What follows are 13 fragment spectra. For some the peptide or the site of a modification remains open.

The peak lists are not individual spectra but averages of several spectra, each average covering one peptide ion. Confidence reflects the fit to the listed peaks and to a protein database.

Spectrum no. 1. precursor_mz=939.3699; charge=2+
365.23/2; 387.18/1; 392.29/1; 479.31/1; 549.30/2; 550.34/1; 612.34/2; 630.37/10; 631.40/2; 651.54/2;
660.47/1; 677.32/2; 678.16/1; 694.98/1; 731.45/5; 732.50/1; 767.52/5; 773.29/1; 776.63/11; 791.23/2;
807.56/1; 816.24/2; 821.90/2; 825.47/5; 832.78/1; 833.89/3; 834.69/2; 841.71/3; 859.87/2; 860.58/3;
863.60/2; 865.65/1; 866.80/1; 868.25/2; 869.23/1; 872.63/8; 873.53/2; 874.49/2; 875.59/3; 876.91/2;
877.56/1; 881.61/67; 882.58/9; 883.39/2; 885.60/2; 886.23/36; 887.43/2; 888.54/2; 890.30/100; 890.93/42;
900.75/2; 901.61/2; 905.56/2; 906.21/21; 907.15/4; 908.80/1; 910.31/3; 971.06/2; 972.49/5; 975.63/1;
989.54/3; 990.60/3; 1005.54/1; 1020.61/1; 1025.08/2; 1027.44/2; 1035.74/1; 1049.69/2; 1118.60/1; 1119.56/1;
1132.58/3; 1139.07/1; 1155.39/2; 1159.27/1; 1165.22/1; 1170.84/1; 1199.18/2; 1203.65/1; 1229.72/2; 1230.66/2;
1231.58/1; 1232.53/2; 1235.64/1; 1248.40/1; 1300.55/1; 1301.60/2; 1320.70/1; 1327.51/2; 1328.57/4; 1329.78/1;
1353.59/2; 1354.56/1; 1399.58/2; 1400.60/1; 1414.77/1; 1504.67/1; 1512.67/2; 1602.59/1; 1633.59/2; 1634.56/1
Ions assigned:
630.37 → y5
731.45 → y6
860.58 → y7
989.54 → y8
1232.53 → y10
1399.58 → y11
825.47 → y13++
972.49 → y8-NH3
1301.60 → y11-H3PO4
776.63 → y13-H3PO4++
833.89 → y14-H3PO4++
1328.57 → b11-NH3
1504.67 → b13-H3PO4
890.30 → precursor-H3PO4++
631.40 → y5 M+1
732.50 → y6 M+1
1400.60 → y11 M+1
Best candidate: [Acetyl]-ADYSS[Phospho]NEEETPKEEK, 0.90; alternatively [Acetyl]-ADYS[Phospho]SNEEETPKEEK, 0.10
The fragments leave the site open.
Monoisotopic mass: 1876.7252 Da

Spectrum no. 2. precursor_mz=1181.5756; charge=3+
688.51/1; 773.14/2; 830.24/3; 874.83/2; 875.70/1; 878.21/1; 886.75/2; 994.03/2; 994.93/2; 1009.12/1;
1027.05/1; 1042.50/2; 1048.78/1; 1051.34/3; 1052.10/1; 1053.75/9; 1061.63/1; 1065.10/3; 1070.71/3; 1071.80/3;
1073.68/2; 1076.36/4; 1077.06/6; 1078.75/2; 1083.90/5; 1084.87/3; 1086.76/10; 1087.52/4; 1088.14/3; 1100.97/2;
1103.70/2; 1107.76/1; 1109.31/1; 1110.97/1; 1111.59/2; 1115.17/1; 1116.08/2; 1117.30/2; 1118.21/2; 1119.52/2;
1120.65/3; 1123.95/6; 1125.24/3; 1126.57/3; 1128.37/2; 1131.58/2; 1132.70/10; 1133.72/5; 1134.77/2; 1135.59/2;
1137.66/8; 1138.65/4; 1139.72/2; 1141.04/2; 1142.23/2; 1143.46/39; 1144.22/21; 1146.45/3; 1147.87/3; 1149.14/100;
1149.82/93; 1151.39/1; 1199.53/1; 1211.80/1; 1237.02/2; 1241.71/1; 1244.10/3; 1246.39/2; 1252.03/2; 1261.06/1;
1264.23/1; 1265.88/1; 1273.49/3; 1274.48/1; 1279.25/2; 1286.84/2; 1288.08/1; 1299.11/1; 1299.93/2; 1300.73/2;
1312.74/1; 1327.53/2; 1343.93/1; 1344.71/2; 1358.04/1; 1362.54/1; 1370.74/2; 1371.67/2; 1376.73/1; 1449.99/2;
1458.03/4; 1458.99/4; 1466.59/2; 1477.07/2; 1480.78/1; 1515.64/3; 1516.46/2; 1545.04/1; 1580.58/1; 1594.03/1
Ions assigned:
994.03 → y18++
1086.76 → y20++
1143.46 → y21++
1273.49 → b12-H3PO4
1149.82 → b21-NH3++
1149.14 → precursor-H3PO4+++
1274.48 → b12-H3PO4 M+1
Best candidate: AFS[Phospho]KDNNSNSIIANSQINSNDILQSVGKENIK, 0.55; alternatively AFSKDNNS[Phospho]NSIIANSQINSNDILQSVGKENIK, 0.30; alternatively AFSKDNNSNS[Phospho]IIANSQINSNDILQSVGKENIK, 0.15
The fragments leave the site open.

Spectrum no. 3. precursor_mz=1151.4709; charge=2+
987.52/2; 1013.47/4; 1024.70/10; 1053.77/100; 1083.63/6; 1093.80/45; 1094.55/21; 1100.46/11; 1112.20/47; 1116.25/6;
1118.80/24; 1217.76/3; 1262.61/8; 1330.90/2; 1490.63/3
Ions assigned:
1013.47 → y9
1490.63 → y13-H3PO4
1024.70 → b9-H3PO4
1262.61 → b11-H3PO4
1094.55 → y18++ or a9
Best candidate: NVEELES[Phospho]LKS[Phospho]AGDTNNMYK, 0.50; alternatively NVEELES[Phospho]LKSAGDT[Phospho]NNMYK, 0.15; alternatively NVEELESLKS[Phospho]AGDT[Phospho]NNMYK, 0.10; alternatively NVEELES[Phospho]LKSAGDTNNMY[Phospho]K, 0.05
The fragments leave the site open.

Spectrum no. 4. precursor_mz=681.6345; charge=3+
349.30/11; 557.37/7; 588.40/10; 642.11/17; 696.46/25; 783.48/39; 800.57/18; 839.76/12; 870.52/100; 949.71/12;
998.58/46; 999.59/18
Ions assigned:
349.30 → y3
696.46 → y6
783.48 → y7
870.52 → y8
998.58 → y9
800.57 → b6
588.40 → b5-H3PO4
999.59 → y9 M+1
Best candidate: KKDS[Phospho]FNNMQSSSFLSDK, 0.85
Monoisotopic mass: 2041.8816 Da

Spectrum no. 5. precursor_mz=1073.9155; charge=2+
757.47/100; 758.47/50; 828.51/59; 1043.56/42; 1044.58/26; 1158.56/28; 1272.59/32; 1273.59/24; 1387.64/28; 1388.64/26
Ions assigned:
757.47 → y6
828.51 → y7
1043.56 → y9
1158.56 → y10
1272.59 → y11
1387.64 → y12
758.47 → y6 M+1
1044.58 → y9 M+1
1273.59 → y11 M+1
1388.64 → y12 M+1
Best candidate: EGYNS[Phospho]EDNDNTAGNYYLK, 0.55; alternatively EGY[Phospho]NSEDNDNTAGNYYLK, 0.35
The fragments leave the site open.

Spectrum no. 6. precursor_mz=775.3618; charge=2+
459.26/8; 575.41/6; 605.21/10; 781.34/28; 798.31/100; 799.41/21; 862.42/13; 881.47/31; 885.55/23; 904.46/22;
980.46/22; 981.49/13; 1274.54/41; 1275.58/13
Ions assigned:
798.31 → b7
885.55 → b8
1274.54 → b11
862.42 → y8-H2O
781.34 → b7-NH3
980.46 → b9-H2O
799.41 → b7 M+1
1275.58 → b11 M+1
Best candidate: NNNDLVQSIM[Oxidation]ELSG, 0.60

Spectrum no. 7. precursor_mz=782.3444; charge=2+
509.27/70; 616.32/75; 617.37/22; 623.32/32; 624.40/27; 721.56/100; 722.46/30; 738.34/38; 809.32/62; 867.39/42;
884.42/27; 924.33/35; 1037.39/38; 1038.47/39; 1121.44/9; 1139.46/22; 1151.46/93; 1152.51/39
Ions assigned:
509.27 → y4
623.32 → y5
809.32 → y7
1037.39 → y9
1151.46 → y10
884.42 → b8
738.34 → b7-NH3
867.39 → b8-NH3
1038.47 → b10-NH3
1139.46 → b11-NH3
1152.51 → y10 M+1
Best candidate: NLGQNNNEGNTNM[Oxidation]K, 0.90
Monoisotopic mass: 1562.6743 Da; Protein match: Uncharacterized protein MAL13P1.336 (MAL13P1.336, Q8ID39)

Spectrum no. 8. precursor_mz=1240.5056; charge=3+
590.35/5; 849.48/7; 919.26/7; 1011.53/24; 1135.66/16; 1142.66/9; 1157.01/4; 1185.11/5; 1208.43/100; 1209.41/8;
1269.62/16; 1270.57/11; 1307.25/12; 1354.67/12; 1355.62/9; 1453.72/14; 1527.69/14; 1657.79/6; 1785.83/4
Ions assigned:
590.35 → y5
1011.53 → y8
1269.62 → y10
1527.69 → y12
1785.83 → y14
919.26 → b16-H3PO4++
1270.57 → y10 M+1
Best candidate: IIDC[Carbamidomethyl]YNKEGMEVLS[Phospho]SDEEEEEEYEEDNTLK, 0.20; alternatively IIDC[Carbamidomethyl]YNKEGMEVLSS[Phospho]DEEEEEEYEEDNTLK, 0.20; alternatively IIDC[Carbamidomethyl]Y[Phospho]NKEGMEVLSSDEEEEEEYEEDNTLK, 0.20
The fragments leave the site open.

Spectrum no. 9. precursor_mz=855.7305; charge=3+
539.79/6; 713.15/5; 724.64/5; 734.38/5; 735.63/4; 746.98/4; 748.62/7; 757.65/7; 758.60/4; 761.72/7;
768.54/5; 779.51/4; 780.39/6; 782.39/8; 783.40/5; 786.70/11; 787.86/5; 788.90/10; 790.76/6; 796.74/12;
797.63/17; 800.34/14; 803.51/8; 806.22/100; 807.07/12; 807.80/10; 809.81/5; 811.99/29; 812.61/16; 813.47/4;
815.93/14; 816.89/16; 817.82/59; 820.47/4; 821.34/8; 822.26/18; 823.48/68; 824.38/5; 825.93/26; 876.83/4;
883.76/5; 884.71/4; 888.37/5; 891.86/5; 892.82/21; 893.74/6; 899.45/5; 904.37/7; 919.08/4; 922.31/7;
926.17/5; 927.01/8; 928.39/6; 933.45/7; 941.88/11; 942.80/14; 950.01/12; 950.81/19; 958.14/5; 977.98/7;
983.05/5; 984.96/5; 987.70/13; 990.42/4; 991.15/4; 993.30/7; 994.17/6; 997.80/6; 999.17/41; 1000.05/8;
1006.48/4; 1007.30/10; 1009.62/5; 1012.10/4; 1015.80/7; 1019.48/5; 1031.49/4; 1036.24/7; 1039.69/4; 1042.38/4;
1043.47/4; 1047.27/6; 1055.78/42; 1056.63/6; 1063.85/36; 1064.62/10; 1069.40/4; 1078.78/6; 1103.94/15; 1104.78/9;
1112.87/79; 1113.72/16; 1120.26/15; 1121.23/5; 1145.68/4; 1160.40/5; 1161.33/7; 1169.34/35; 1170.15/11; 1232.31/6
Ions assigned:
941.88 → y15++
999.17 → y16++
1055.78 → y17++
1112.87 → y18++
1169.34 → y19++
817.82 → y20+++
782.39 → b7
821.34 → b14++
942.80 → b16++
1007.30 → b17++
950.01 → y16-H3PO4++
1063.85 → y18-H3PO4++
1120.26 → y19-H3PO4++
958.14 → b17-H3PO4++
1039.69 → b18-H3PO4++
892.82 → y14++ or y15-H3PO4++
823.48 → precursor-H3PO4+++
783.40 → b7 M+1
Best candidate: NNLNLNVNFNYS[Phospho]PGKDKYENK, 0.99
Monoisotopic mass: 2564.1697 Da

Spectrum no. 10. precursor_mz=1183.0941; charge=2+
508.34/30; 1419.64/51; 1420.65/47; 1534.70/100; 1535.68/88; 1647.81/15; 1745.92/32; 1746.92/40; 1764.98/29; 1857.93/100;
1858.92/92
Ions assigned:
1419.64 → y12
1534.70 → y13
1647.81 → y14
1857.93 → y16
508.34 → b5
1745.92 → b16-H2O
1746.92 → b16-NH3
1420.65 → y12 M+1
1535.68 → y13 M+1
1858.92 → y16 M+1
Best candidate: Q[Gln->pyro-Glu]LGIIPLLDPEDVFTENPDEK, 0.60

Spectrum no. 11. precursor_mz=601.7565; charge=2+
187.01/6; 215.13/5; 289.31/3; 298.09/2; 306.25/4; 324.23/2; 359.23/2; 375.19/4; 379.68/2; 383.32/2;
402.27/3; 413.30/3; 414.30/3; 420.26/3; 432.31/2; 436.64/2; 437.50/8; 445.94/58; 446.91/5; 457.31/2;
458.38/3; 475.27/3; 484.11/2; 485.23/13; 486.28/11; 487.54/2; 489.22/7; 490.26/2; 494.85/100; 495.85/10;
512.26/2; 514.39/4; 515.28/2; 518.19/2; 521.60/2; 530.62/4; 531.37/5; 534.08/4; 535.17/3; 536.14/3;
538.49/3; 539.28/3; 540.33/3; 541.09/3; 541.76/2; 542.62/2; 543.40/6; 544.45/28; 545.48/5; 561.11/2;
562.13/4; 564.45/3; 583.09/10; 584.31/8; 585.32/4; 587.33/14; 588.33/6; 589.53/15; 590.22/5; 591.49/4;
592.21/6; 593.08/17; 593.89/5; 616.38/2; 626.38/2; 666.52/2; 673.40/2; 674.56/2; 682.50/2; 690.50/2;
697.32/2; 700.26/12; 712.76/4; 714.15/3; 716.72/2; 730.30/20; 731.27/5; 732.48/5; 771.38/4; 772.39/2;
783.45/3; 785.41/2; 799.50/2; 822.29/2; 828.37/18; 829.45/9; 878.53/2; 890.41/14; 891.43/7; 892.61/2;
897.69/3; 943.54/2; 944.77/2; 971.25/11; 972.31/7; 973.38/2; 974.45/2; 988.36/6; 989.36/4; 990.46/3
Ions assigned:
306.25 → y2
420.26 → y3
587.33 → y4
700.26 → y5
771.38 → y6
828.37 → y7
988.36 → y8
494.85 → y8++
215.13 → b2
375.19 → b3
432.31 → b4
783.45 → b7
489.22 → y4-H3PO4
673.40 → y6-H3PO4
730.30 → y7-H3PO4
890.41 → y8-H3PO4
971.25 → y8-NH3
445.94 → y8-H3PO4++
485.23 → b5-H2O
799.50 → b8-H3PO4
593.08 → precursor-H2O++
490.26 → y4-H3PO4 M+1
731.27 → y7-H3PO4 M+1
772.39 → y6 M+1
829.45 → y7 M+1
891.43 → y8-H3PO4 M+1
972.31 → y8-NH3 M+1
989.36 → y8 M+1
Best candidate: TLC[Carbamidomethyl]GALS[Phospho]NMR, 0.99
Monoisotopic mass: 1201.4985 Da; Protein match: Calcium-dependent protein kinase 1 (CDPK1, P62344)

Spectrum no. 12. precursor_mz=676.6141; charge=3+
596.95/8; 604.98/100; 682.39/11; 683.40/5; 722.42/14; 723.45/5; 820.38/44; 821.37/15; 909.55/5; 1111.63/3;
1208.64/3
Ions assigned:
682.39 → y5
909.55 → y7
1111.63 → y9
1208.64 → y10
604.98 → y10++
820.38 → b7
722.42 → b7-H3PO4
683.40 → y5 M+1
723.45 → b7-H3PO4 M+1
821.37 → b7 M+1
Best candidate: SNSHS[Phospho]NIPSDNINFC[Carbamidomethyl]NK, 0.65; alternatively SNS[Phospho]HSNIPSDNINFC[Carbamidomethyl]NK, 0.10; alternatively S[Phospho]NSHSNIPSDNINFC[Carbamidomethyl]NK, 0.10
The fragments leave the site open.
Protein match: Dual specificity protein phosphatase YVH1 (YVH1, O77334)

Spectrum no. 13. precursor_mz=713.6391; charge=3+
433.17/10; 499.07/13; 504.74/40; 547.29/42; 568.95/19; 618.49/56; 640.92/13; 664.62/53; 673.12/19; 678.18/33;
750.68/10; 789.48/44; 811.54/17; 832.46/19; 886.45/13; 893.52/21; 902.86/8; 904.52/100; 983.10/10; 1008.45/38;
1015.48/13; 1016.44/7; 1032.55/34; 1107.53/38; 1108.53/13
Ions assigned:
433.17 → y3
547.29 → y4
789.48 → y6
904.52 → y7
1032.55 → y8
893.52 → b7
1008.45 → b8
504.74 → b8++
1107.53 → b9
618.49 → b10++
983.10 → b16++
886.45 → y7-H2O
1015.48 → y8-NH3
1016.44 → y8-NH3 M+1
1108.53 → b9 M+1
Best candidate: VNVHS[Phospho]FEDVQDLENEER, 0.99
Monoisotopic mass: 2137.8954 Da

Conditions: The analysed material came from Plasmodium falciparum. Tandem mass spectra were obtained by CID. Low-resolution MS/MS; allow 0.5 m/z on fragment masses.